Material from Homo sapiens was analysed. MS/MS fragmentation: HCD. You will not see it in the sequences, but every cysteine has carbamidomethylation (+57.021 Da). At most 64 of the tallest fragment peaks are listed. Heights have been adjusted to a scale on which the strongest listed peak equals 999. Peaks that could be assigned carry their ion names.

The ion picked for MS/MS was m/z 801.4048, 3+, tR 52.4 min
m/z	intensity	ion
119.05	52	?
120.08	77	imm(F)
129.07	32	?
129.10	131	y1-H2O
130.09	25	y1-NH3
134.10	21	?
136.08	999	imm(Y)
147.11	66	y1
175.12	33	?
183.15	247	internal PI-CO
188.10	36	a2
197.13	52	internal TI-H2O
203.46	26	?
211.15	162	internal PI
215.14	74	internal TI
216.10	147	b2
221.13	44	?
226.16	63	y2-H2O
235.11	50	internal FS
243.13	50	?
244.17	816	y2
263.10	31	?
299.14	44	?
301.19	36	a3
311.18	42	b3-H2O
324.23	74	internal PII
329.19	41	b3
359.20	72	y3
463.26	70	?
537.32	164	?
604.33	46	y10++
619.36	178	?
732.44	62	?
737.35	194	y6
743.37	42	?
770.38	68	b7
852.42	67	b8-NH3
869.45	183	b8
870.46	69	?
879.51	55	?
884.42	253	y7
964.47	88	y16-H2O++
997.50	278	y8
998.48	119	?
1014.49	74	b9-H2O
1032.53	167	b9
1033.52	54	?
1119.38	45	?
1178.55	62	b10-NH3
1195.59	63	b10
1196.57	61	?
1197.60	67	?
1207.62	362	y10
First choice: NTIQGQQVYYPIIFSQYDPK
Confidence: 0.99
Mods: none | Calculated monoisotopic mass: 2401.1954 Da | Mass error: -1.2 ppm | Protein match: Chondroitin sulfate synthase 3 (CHSY3, Q70JA7) | Location: 734-753 | Protein's organism: Homo sapiens | Neutral mass: 2401.193 Da | Residues whose order the peaks leave open: N1-T2, Q4-Q7, P11-I12, S15-Y17